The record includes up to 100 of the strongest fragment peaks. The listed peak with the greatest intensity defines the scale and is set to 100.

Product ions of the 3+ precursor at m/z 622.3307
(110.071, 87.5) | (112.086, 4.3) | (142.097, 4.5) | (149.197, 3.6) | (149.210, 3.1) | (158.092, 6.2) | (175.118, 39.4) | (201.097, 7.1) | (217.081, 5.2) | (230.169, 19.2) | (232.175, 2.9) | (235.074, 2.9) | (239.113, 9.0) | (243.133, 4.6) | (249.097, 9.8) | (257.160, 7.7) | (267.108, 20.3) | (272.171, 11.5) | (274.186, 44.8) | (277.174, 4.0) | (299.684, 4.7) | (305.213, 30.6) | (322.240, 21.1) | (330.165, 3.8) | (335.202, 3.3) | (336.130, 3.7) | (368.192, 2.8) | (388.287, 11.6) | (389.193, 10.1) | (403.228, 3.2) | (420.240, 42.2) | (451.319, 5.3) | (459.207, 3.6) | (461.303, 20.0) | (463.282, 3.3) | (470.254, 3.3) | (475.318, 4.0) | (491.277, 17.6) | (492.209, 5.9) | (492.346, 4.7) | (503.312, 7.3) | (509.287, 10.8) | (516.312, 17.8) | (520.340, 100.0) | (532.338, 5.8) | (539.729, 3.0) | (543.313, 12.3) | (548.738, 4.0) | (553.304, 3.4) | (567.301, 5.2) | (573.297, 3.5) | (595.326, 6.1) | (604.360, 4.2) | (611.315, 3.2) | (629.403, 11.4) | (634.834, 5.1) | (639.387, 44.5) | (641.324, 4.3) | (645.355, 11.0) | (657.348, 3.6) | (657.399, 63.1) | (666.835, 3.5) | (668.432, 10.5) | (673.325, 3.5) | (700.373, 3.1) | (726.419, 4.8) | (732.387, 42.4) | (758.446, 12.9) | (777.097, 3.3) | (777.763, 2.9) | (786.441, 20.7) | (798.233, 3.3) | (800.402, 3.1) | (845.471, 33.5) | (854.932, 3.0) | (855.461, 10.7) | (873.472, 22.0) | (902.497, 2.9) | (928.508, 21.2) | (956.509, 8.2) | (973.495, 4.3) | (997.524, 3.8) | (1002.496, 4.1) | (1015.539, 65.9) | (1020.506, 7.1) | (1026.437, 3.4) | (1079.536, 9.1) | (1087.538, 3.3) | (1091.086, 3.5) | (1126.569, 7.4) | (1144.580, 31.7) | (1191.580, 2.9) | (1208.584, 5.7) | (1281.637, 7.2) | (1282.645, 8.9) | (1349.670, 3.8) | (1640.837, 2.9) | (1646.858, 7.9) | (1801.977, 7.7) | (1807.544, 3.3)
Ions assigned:
b2+ 520.34
Imm-H 110.07
y9-CH4SO+ 1015.54
b3+ 657.40
y2+ 274.19
b3-H2O+ 639.39
y6+ 732.39
y1+ 175.12
y7+ 845.47
y10-CH4SO+ 1144.58
whole tag 305.21
b5+ 873.47
y8-CH4SO+ 928.51
b4+ 786.44
internal-HE 267.11
y4+ 516.31
a4+ 758.45
a3+ 629.40
y5+ 645.36
b5-H2O+ 855.46
internal-HE-H2O 249.10
y9+ 1079.54
internal-HE-CO 239.11
y11-CH4SO+ M+1 1282.65
b6-CH4SO+ 956.51
y2-NH3+ 257.16
b2-NH3+ 503.31
y11-CH4SO+ 1281.64
b6+ 1020.51
y1-NH3+ 158.09
y10+ 1208.58
internal-ES 217.08
b7++ 567.30
a2+ 492.35
internal-EL 243.13
Imm-R-NH3 112.09
y11-CH4SO++ 641.32
b6-H2O+ 1002.50
internal-ISE 330.17
b9+ 1349.67
internal-SELE 459.21
y11++ 673.33
y3+ 403.23
internal-SM[Oxidation] 235.07
Best hit: SK[TMTpro]HESM[Oxidation]ISELEVR
Posterior probability: 0.99
Matched intensity: 70%; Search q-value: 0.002; Species: Mus musculus

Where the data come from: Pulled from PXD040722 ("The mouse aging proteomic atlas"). Origin (species): Mus musculus. Sample details: strain: C57BL/6J; genotype: wild type; mixed in run: ages 6, 15, 24 and 30 months. Protease for the digest: trypsin. Data acquired on Orbitrap Fusion Lumos.